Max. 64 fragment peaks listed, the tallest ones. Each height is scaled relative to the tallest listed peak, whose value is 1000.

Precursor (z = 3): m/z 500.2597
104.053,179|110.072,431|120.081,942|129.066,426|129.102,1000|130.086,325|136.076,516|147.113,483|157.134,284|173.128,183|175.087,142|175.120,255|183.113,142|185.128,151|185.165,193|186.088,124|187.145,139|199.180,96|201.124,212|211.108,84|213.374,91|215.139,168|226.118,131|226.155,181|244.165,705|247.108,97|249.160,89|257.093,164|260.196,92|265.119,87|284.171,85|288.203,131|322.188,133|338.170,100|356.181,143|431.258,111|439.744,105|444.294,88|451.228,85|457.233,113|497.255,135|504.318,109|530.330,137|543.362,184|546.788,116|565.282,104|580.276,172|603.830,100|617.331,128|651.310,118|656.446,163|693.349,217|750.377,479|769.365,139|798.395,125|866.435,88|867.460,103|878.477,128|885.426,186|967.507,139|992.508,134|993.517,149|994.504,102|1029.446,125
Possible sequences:
1. IANAHDFIMELPK [90%]
Modifications: none
Error: -5.1 ppm
Explained intensity: 43%
Backbone bonds with an ion: 8 of 12
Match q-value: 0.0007
Residues whose order the peaks leave open: N3-A4, D6-F7, M9-L11
What each peak is:
104.053: immonium M
110.072: immonium H
120.081: immonium F
129.102: y1-H2O
130.086: y1-NH3
147.113: y1
157.134: a2
185.128: b2
226.155: y2-H2O
244.165: y2
565.282: y9^2+
617.331: y5
693.349: y12^2+
769.365: b7
992.508: y8
993.517: y8 13C

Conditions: The sample was prepared from Maribacter sp. MAR_2009_72. Experimental condition: strain: MAR_2009_72 (DSM 29384); material: cells; medium: HaHa_100V with 0.3 g/L casamino acids; treatment: galactose; dose: 2 g/L; time: harvest at OD600 0.25. Protease for the digest: trypsin. Spectra were recorded on Q Exactive HF using HCD fragmentation.